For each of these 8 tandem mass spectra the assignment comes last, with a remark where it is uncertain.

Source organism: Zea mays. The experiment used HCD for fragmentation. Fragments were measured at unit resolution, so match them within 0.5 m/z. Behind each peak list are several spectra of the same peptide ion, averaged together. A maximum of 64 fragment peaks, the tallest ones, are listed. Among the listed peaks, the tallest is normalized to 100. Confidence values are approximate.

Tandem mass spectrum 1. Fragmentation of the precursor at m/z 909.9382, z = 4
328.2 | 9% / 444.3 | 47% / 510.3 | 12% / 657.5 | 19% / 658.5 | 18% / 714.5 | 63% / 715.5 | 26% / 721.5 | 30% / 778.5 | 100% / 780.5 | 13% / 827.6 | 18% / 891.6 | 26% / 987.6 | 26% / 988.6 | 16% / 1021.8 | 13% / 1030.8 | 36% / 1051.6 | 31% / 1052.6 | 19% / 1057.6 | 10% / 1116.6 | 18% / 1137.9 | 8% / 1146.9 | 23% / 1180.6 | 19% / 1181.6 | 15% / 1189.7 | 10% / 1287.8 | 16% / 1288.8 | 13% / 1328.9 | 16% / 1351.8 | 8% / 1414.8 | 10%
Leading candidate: EHDKPIQQVLVDLTDGGVDYSFEC[+57.0215]IGNVSVM[+15.9949]R
Estimated confidence: 90%
Also possible: nothing close
Peak assignments: 510.3 (b4), 721.5 (y6), 778.5 (y7), 891.6 (y8), 1021.8 (b19-H2O++), 1030.8 (b19++), 1051.6 (y9), 1052.6 (y9 isotope), 1057.6 (b9-H2O), 1146.9 (b21-H2O++), 1180.6 (y10), 1181.6 (y10 isotope), 1287.8 (b11), 1288.8 (b11 isotope), 1414.8 (y12)

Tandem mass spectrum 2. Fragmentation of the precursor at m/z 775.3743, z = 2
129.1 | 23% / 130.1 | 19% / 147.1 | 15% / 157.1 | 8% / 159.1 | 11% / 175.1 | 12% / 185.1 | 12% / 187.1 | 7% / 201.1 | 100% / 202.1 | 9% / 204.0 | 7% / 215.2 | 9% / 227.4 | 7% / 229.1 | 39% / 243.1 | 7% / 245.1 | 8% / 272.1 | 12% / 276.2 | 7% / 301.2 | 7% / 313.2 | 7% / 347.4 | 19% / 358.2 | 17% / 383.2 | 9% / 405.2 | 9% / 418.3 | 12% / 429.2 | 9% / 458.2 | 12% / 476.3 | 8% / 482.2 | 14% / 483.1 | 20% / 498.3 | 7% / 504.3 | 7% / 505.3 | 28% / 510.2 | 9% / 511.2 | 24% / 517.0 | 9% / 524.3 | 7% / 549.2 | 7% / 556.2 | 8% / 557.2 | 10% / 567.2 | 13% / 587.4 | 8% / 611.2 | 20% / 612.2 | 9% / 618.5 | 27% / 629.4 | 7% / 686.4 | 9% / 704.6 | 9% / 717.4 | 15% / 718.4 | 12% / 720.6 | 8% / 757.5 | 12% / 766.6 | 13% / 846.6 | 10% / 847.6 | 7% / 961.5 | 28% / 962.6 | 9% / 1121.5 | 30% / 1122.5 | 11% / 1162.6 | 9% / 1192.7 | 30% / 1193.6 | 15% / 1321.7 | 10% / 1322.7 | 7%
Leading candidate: DIEAC[+57.0215]DEVISASIK
Estimated confidence: 99%
Also possible: nothing close
Peak assignments: 129.1 (y1-H2O), 147.1 (y1), 201.1 (a2), 229.1 (b2), 243.1 (y2-NH3), 358.2 (b3), 418.3 (y4), 429.2 (b4), 505.3 (y5), 618.5 (y6), 717.4 (y7), 766.6 (prec-H2O++), 846.6 (y8), 961.5 (y9), 962.6 (y9 isotope), 1121.5 (y10), 1122.5 (y10 isotope), 1192.7 (y11), 1193.6 (y11 isotope), 1321.7 (y12), 1322.7 (y12 isotope)

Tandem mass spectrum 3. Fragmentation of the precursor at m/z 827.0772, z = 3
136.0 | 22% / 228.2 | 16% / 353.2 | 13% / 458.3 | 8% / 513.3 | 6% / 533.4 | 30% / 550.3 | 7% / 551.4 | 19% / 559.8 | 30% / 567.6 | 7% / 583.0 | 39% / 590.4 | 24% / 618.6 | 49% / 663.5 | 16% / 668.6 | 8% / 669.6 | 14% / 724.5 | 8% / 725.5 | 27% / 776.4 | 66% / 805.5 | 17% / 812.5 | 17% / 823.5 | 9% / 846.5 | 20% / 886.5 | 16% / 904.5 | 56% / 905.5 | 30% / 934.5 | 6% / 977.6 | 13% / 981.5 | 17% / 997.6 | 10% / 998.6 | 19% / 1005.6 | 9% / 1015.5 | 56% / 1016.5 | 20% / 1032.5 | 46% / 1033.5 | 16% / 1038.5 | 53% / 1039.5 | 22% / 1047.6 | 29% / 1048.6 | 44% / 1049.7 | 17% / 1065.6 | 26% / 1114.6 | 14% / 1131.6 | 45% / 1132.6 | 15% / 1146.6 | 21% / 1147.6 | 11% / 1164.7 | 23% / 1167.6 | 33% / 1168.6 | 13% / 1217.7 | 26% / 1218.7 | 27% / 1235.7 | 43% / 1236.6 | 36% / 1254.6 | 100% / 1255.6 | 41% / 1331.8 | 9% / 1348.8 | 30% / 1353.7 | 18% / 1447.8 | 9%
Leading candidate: ETIDNLHNQVAIVQQDANSNAGK
Estimated confidence: 90%
Also possible: nothing close
Peak assignments: 458.3 (y5-H2O), 533.4 (b9++), 583.0 (b10++), 590.4 (y6), 618.6 (b11++), 724.5 (b13++), 776.4 (y8), 805.5 (b7-H2O), 823.5 (b7), 886.5 (y9-H2O), 904.5 (y9), 905.5 (y9 isotope), 1015.5 (y10-NH3), 1016.5 (y10-NH3 isotope), 1032.5 (y10), 1033.5 (y10 isotope), 1047.6 (b9-H2O), 1048.6 (b9-NH3), 1049.7 (b9-NH3 isotope), 1065.6 (b9), 1114.6 (y11-NH3), 1131.6 (y11), 1132.6 (y11 isotope), 1146.6 (b10-H2O), 1164.7 (b10), 1217.7 (b11-H2O), 1218.7 (b11-NH3), 1235.7 (b11), 1236.6 (b11 isotope), 1331.8 (b12-NH3), 1348.8 (b12), 1447.8 (b13)

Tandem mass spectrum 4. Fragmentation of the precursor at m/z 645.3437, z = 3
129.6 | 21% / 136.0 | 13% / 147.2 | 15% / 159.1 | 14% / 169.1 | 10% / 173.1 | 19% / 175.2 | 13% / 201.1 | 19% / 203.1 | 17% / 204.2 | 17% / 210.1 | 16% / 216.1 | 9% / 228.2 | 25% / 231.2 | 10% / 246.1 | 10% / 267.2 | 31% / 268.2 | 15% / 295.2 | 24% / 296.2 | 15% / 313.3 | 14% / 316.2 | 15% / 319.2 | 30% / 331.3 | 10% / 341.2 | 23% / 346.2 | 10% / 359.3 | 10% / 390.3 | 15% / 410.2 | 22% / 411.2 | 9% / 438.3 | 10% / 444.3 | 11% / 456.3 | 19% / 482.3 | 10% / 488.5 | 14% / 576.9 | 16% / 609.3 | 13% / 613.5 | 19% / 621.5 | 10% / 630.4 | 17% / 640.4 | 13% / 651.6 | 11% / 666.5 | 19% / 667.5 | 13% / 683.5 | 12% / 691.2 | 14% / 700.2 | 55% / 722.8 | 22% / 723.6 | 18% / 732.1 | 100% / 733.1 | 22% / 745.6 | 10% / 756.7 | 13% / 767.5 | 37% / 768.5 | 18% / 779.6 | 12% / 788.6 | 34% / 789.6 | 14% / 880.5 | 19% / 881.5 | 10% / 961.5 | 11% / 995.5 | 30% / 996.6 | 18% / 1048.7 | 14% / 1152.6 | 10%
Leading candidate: ASSILPAM[+15.9949]VGHTIAIHN[+0.9840]GK
Estimated confidence: 99%
Also possible: nothing close
Peak assignments: 147.2 (y1), 159.1 (b2), 204.2 (y2), 228.2 (b3-H2O), 246.1 (b3), 319.2 (y3), 331.3 (y9+++ or a4), 341.2 (b4-H2O), 359.3 (b4), 438.3 (y4-H2O), 456.3 (y4), 640.4 (y6 or b7), 683.5 (y13++ or b14++), 732.1 (y14++), 788.6 (y15++), 1048.7 (y10)

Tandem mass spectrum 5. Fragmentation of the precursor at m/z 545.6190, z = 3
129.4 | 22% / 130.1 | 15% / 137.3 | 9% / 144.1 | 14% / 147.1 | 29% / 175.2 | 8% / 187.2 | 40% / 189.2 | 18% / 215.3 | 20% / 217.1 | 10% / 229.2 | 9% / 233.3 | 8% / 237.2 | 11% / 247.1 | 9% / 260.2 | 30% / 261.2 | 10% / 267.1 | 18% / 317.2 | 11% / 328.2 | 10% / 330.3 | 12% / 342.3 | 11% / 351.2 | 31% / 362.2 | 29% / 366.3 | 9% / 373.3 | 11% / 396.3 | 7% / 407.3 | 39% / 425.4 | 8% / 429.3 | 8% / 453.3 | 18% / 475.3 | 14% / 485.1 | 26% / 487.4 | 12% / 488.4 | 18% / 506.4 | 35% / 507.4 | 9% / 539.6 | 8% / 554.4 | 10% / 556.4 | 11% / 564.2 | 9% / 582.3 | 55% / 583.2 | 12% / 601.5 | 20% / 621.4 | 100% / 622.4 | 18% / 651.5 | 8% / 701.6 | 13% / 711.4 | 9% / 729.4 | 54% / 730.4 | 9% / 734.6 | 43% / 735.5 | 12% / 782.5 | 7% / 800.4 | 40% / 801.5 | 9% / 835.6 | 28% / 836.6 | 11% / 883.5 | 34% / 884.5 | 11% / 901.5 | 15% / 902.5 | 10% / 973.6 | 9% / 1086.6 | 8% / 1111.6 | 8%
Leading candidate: DTVHEFATLDVFLK
Estimated confidence: 99%
Also possible: nothing close
Peak assignments: 130.1 (y1-NH3), 147.1 (y1), 189.2 (a2), 217.1 (b2), 260.2 (y2), 407.3 (y3), 425.4 (a4), 453.3 (b4), 488.4 (y4-H2O), 506.4 (y4), 507.4 (y4 isotope), 556.4 (b10-H2O++), 582.3 (b5), 583.2 (b5 isotope), 621.4 (y5), 622.4 (y5 isotope), 711.4 (b6-H2O), 729.4 (b6), 730.4 (b6 isotope), 734.6 (y6), 735.5 (y6 isotope), 782.5 (b7-H2O), 800.4 (b7), 801.5 (b7 isotope), 835.6 (y7), 836.6 (y7 isotope), 901.5 (b8), 902.5 (b8 isotope), 1111.6 (b10-H2O)

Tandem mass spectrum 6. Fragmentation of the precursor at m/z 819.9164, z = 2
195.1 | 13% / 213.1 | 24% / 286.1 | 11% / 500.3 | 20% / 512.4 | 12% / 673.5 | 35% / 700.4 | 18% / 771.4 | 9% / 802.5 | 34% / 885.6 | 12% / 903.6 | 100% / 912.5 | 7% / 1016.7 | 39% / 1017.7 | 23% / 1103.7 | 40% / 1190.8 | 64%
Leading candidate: ETAM[+15.9949]SSITEVVQTVK
Estimated confidence: 90%
Also possible: nothing close
Peak assignments: 213.1 (b2-H2O), 673.5 (y6), 802.5 (y7), 885.6 (y8-H2O), 903.6 (y8), 1016.7 (y9), 1017.7 (y9 isotope), 1103.7 (y10), 1190.8 (y11)

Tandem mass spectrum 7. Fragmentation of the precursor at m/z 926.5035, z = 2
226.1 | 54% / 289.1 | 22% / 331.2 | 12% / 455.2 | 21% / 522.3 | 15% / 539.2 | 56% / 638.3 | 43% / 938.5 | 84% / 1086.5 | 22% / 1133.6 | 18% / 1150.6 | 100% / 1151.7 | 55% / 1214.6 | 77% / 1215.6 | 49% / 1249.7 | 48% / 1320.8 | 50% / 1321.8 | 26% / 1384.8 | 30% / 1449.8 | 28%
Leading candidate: APGLEAVEM[+15.9949]APVLVVAGGR
Estimated confidence: 90%
Also possible: nothing close
Peak assignments: 226.1 (b3), 289.1 (y3), 522.3 (b6-NH3), 539.2 (b6), 638.3 (b7), 938.5 (y10), 1214.6 (y12), 1215.6 (y12 isotope), 1384.8 (y14)

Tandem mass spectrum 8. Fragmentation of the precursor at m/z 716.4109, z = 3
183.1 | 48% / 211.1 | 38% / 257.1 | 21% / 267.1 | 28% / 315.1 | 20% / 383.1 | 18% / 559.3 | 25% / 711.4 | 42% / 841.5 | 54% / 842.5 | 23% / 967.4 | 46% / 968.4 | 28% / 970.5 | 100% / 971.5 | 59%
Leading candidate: AVGEQLIAANPIELAVGNIVR
Estimated confidence: 60%
Also possible: nothing close
Peak assignments: 257.1 (y2-NH3), 711.4 (b7), 841.5 (y8), 842.5 (y8 isotope), 967.4 (b10), 968.4 (b10 isotope), 970.5 (y9), 971.5 (y9 isotope)